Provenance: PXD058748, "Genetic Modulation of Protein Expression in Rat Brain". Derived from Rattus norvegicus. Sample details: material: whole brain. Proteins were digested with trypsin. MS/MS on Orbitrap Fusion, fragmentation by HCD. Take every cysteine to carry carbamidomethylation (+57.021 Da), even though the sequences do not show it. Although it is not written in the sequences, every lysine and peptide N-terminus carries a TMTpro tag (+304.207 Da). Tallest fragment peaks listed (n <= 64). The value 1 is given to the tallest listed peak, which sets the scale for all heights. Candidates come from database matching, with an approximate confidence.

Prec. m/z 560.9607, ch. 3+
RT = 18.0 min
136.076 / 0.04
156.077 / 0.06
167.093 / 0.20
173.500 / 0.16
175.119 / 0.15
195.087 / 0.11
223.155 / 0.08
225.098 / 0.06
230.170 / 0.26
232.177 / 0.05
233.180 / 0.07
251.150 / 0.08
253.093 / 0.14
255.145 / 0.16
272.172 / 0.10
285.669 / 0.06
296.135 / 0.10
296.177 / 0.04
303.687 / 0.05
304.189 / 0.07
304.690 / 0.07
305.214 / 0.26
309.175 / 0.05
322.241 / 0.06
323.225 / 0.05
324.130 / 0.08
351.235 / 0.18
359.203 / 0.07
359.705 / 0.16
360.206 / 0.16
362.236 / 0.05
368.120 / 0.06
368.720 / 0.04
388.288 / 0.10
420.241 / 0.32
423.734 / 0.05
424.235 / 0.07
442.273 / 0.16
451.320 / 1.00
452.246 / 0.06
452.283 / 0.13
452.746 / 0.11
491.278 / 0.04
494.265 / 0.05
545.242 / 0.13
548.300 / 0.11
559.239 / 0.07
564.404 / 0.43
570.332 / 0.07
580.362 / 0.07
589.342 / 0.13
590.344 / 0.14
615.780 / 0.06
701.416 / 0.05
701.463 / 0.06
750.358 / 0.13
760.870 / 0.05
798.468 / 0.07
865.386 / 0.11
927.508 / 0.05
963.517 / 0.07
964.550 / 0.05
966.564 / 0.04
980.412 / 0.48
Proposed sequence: DQSDDDHLK
Match probability: 99%
Formula: C58[13C]14H115N15[15N]4O26
Precursor error: -0.5 ppm
Matched intensity: 42%
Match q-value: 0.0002
What each peak is: whole tag = 305.214, y3 2+ = 351.235, internal DDH = 368.120, b1 = 420.241, y1 = 451.320, b2 = 548.300, b7 2+ = 559.239, y2 = 564.404, b8 2+ = 615.780, y3 = 701.463, b4 = 750.358, b5 = 865.386, b6 = 980.412